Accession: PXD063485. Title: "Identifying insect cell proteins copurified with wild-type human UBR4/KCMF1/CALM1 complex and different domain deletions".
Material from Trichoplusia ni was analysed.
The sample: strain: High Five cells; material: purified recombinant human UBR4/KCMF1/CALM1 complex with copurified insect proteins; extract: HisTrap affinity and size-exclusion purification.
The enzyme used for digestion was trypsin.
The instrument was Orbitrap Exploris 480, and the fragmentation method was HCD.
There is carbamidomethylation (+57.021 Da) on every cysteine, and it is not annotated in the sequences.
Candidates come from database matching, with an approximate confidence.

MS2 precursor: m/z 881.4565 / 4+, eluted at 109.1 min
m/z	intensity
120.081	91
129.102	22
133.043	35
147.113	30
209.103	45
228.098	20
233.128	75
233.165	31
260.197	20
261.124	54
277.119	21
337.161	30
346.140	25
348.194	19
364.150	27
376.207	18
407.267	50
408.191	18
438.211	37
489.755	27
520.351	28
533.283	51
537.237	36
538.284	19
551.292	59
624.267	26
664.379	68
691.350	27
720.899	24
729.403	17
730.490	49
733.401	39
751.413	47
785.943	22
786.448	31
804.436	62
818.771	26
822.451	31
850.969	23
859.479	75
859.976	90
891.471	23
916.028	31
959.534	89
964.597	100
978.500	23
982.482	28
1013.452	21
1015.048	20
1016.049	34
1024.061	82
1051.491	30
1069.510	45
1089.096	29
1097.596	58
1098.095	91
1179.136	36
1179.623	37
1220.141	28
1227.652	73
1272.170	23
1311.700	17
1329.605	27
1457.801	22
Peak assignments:
147.113 y1 +K
260.197 y2 +L
407.267 y3 +F
520.351 y4 +I
730.490 y6 +PI
964.597 y8 +PH
1457.801 y12
729.403 y12++
785.943 y13++ +L
859.479 y14++ +F
916.028 y15++ +I
959.534 y16++ +S
1024.061 y17++ +E
1097.596 y18++ +F
1179.136 y19++ +Y
1227.652 y20++ +P
818.771 y20+++
209.103 b2 +AH
337.161 b3 +Q
438.211 b4 +T
551.292 b5 +I
664.379 b6 +L
751.413 b7 +S
376.207 b7++
822.451 b8 +A
982.482 b9 +C
1069.510 b10 +S
1329.605 b12 +PY
129.102 y1-H2O
720.899 y12-NH3++
850.969 y14-NH3++
1015.048 y17-H2O++
1089.096 y18-NH3++
533.283 b5-H2O
733.401 b7-H2O
804.436 b8-H2O
1051.491 b10-H2O
233.128 int. PY-CO
261.124 int. PY
277.119 int. FE
346.140 int. FES-H2O
348.194 int. SIF
364.150 int. FES
408.191 int. PYF
537.237 int. PYFE
624.267 int. PYFES
120.081 F immonium
133.043 C(cam) immonium
786.448 y13++ M+1
859.976 y14++ M+1
1098.095 y18++ M+1
Shortlist:
* AHQTILSACSPYFESIFLQNNHPHPIIFLK 99%
Chemical formula: C164H244N42O43S; Monoisotopic mass: 3521.7918 Da; Share of listed intensity explained: 87%; Cleavages seen: 23 of 29; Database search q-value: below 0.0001; Taxon: Trichoplusia ni; Measured neutral mass: 3521.797 Da; Residues the ladder does not order: A1-H2, Q19-H22, P23-H24, P25-I26